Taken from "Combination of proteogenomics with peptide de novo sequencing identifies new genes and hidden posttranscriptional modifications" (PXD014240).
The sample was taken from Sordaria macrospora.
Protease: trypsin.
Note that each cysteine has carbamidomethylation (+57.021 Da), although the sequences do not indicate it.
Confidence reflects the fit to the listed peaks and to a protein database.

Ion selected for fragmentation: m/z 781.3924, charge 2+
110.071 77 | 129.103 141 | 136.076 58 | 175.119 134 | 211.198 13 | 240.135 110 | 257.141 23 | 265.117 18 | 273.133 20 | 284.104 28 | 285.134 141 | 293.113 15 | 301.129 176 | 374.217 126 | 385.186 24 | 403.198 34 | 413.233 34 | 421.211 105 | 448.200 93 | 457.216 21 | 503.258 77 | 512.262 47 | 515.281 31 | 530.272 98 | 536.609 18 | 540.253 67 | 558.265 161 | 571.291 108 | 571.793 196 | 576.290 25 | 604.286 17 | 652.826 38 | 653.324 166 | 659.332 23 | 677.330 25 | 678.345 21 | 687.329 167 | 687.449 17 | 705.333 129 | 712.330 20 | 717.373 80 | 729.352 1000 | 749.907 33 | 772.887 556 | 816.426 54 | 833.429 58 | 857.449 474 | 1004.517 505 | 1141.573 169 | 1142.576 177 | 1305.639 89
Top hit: EKYHFKPEEAQR (very strong, 99%)
Formula: C70H104N20O21 | Calculated mass: 1560.7685 Da | Intensity explained: 82% | Backbone bonds with an ion: 8 of 11 | Protein: non-specific serine/threonine protein kinase (SMACR_01589, A0A8S8ZWW1) | Location: 441-452 | Protein's organism: Sordaria macrospora | Neutral mass: 1560.770 Da
Peak labels:
- 110.071: Imm-H
- 136.076: Imm-Y
- 175.119: y1
- 240.135: b2-H2O
- 257.141: internal HF-CO
- 273.133: internal YH-CO
- 285.134: internal HF
- 301.129: internal YH
- 374.217: y3
- 403.198: b3-H2O
- 413.233: internal HFK
- 421.211: b3
- 448.200: internal YHF
- 503.258: y4
- 530.272: b8 2+
- 540.253: b4-H2O
- 558.265: b4
- 571.291: y9 2+
- 576.290: internal KYHF
- 652.826: y10 2+
- 687.329: b5-H2O
- 705.333: b5
- 712.330: y6-NH3
- 729.352: y6
- 772.887: p-NH3 2+
- 833.429: b6
- 857.449: y7
- 1004.517: y8
- 1141.573: y9
- 1142.576: y9 13C